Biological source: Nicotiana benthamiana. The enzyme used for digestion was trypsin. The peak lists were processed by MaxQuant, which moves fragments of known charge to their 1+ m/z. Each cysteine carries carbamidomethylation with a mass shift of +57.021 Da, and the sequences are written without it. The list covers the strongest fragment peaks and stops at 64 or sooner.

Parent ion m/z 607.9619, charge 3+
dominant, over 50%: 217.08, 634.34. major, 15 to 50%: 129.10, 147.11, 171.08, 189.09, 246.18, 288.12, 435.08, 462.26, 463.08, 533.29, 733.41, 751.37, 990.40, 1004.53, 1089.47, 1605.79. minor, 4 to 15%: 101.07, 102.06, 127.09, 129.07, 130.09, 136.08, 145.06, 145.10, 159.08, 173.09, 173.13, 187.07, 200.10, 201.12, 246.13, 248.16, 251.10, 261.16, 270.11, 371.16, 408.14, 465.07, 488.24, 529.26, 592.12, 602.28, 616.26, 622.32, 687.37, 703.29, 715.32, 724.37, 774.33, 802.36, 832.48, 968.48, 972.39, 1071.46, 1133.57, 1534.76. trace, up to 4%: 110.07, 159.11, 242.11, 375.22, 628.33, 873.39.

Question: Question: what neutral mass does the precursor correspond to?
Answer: 1820.864 Da, from (m/z − 1.00728) × 3.

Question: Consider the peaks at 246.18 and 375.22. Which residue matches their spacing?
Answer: The two peaks differ by 129.04; this matches glutamate (E), residue mass 129.04.

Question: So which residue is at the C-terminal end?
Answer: Residue: lysine (K).

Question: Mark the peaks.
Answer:
147.11	y1
246.18	y2
375.22	y3
462.26	y4
533.29	y5
634.34	y6
733.41	y7
832.48	y8
1004.53	y10
1133.57	y11
724.37	y14(2+)
1534.76	y15
1605.79	y16
217.08	b2
288.12	b3
990.40	b10
1089.47	b11
129.10	y1-H2O
130.09	y1-NH3
270.11	b3-H2O
972.39	b10-H2O
1071.46	b11-H2O
715.32	b15-H2O(2+)
189.09	a2
145.06	internal SG
145.10	internal TA-CO
159.08	internal AS
173.09	internal TA
173.13	internal VT-CO
187.07	internal DA
201.12	internal VT
102.06	imm(E)

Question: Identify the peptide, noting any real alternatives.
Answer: TDASGEKEGDVVTASEVK
Conf.: 99%
Other contenders: none found

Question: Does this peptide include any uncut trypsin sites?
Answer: After K7; 1 in total.

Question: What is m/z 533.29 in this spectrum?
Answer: Peak m/z 533.29 -> y5: the last 5 residues (ASEVK), charge 1+.